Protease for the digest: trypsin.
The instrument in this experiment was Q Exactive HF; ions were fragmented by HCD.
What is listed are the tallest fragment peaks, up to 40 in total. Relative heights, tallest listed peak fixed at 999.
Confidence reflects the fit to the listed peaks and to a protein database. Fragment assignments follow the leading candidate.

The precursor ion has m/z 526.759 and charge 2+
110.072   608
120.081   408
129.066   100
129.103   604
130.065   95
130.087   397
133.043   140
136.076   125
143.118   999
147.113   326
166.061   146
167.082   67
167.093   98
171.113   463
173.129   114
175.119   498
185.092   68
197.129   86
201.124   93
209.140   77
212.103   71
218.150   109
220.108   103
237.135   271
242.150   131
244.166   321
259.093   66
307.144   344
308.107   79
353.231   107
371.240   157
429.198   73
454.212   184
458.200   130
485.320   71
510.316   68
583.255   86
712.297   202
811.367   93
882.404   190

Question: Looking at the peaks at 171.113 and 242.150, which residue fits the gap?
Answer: For a gap of 71.037, the match is alanine (A), with residue mass 71.037.

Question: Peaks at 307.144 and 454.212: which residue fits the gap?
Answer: Subtraction gives 147.068, which matches the residue mass of phenylalanine (F) (147.068).

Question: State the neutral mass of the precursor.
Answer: The expression (m/z − 1.00728) × 2 evaluates to 1051.503 Da.

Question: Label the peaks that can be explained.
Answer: 120.081 [imm(F)], 129.103 [y1-H2O+], 130.087 [y1-NH3+], 133.043 [imm(C(cam))], 143.118 [a2+], 147.113 [y1+], 171.113 [b2+], 242.150 [b3+], 259.093 [int(EE)], 307.144 [y2+], 308.107 [int(FC[+57.0215])], 429.198 [int(AVEE)], 454.212 [y3+], 583.255 [y4+], 712.297 [y5+], 811.367 [y6+], 882.404 [y7+]

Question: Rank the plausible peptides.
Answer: AVAVEEFC[+57.0215]K (confidence 99%)

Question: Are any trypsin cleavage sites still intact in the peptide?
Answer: Zero missed sites.